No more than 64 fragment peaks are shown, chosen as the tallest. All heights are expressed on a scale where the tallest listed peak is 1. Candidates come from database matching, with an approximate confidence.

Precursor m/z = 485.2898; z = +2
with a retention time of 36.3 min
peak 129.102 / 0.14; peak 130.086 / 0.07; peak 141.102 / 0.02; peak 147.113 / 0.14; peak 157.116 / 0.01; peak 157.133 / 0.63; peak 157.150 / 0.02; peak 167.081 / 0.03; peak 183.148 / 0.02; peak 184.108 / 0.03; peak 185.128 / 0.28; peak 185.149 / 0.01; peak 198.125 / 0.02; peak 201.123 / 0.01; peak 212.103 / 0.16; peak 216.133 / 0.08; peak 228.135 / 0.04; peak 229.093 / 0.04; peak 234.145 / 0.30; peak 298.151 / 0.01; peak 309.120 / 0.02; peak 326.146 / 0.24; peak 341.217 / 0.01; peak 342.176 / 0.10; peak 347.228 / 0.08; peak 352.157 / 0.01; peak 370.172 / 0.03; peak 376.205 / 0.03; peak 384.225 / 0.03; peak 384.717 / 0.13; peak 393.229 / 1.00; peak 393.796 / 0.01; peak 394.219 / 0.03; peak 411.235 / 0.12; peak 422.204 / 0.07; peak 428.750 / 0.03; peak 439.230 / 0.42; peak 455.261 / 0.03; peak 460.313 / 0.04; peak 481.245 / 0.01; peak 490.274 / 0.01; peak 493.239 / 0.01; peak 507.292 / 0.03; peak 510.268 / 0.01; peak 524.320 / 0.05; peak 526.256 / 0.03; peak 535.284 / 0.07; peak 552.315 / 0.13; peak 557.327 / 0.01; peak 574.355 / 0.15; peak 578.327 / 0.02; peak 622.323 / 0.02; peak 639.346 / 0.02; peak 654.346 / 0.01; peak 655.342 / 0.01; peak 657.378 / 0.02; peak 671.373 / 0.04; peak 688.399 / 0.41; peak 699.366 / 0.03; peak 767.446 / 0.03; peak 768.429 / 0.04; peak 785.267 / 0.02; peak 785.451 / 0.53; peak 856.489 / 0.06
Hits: {"LAPNNLISK": "99%"}
Error: -0.4 ppm; Share of listed intensity explained: 87%; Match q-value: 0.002; Protein: Cytochrome f (petA, A0A6B7IKI2); Neutral mass: 968.565 Da; Stretches of unproven order: none
Interpreted peaks:
- 129.102: y1-H2O
- 130.086: y1-NH3
- 147.113: y1
- 157.133: a2
- 184.108: PN-CO internal
- 185.128: b2
- 201.123: IS internal
- 212.103: PN internal
- 216.133: y2-H2O
- 228.135: NL internal
- 229.093: NN internal
- 234.145: y2
- 326.146: PNN internal
- 341.217: NLI internal
- 342.176: NNL internal
- 347.228: y3
- 384.225: y7-H2O²⁺
- 384.717: y7-NH3²⁺
- 393.229: y7²⁺
- 428.750: y8²⁺
- 439.230: PNNL internal
- 455.261: NNLI internal
- 460.313: y4
- 493.239: b5-NH3
- 510.268: b5
- 552.315: PNNLI internal
- 557.327: y5-NH3
- 574.355: y5
- 639.346: PNNLIS internal
- 671.373: y6-NH3
- 688.399: y6
- 767.446: y7-H2O
- 768.429: y7-NH3
- 785.451: y7
- 856.489: y8

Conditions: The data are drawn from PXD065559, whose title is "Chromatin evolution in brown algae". The study surveys histone post-translational modifications across brown algae and an outgroup to trace chromatin evolution. Histones from fertile gametophytes of several species were profiled by mass spectrometry to identify modifications, alongside ChIP-seq and RNA-seq. Sample details: organism: Undaria pinnatifida; medium: Provasoli enriched seawater; extract: acid-extracted histones, in-gel trypsin digest; method: Orbitrap Astral, data-dependent acquisition. The digestion used trypsin. Which fragmentation method? HCD.